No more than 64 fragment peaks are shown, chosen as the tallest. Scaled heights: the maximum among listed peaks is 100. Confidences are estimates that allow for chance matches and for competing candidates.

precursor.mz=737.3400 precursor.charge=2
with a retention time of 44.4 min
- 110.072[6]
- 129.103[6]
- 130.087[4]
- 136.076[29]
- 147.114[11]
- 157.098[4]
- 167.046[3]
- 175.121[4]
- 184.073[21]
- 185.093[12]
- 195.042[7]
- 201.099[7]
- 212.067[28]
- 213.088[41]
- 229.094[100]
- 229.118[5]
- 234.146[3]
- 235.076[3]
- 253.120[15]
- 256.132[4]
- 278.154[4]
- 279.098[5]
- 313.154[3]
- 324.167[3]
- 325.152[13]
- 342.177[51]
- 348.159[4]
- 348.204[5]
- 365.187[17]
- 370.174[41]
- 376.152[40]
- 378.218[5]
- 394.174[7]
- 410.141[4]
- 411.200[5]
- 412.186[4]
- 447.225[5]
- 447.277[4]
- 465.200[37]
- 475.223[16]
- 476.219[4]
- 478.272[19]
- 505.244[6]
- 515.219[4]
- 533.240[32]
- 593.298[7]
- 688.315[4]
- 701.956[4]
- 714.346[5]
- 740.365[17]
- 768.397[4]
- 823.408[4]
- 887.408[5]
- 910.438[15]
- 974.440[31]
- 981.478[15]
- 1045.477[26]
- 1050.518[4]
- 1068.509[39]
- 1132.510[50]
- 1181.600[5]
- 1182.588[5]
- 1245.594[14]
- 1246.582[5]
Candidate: NNLSASM(ox)FDLSMK
P(correct): 0.99
Mods: oxidation on M7
Precursor error: +1.0 ppm
Intensity explained: 57%
Backbone bonds with an ion: 11 of 12
Protein: Rab11 family-interacting protein 5 (RAB11FIP5, Q9BXF6)
Position in protein: 171-183
Protein's organism: Homo sapiens
Order taken from the database: none
Matched peaks:
147.114,y1
278.154,y2
365.187,y3
478.272,y4
593.298,y5
740.365,y6
887.408,y7
974.440,y8
1045.477,y9
1132.510,y10
1245.594,y11
229.094,b2
342.177,b3
129.103,y1-H2O
130.087,y1-NH3
348.159,y3-NH3
823.408,y7-CH4SO
910.438,y8-CH4SO
981.478,y9-CH4SO
1068.509,y10-CH4SO
1181.600,y11-CH4SO
212.067,b2-NH3
324.167,b3-H2O
325.152,b3-NH3
411.200,b4-H2O
412.186,b4-NH3
201.099,a2
229.118,DL internal
235.076,SM(ox) internal
410.141,M(ox)FD internal

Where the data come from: The sample under study is from Homo sapiens. Proteins were subjected to digestion with trypsin. Fragmentation method: HCD.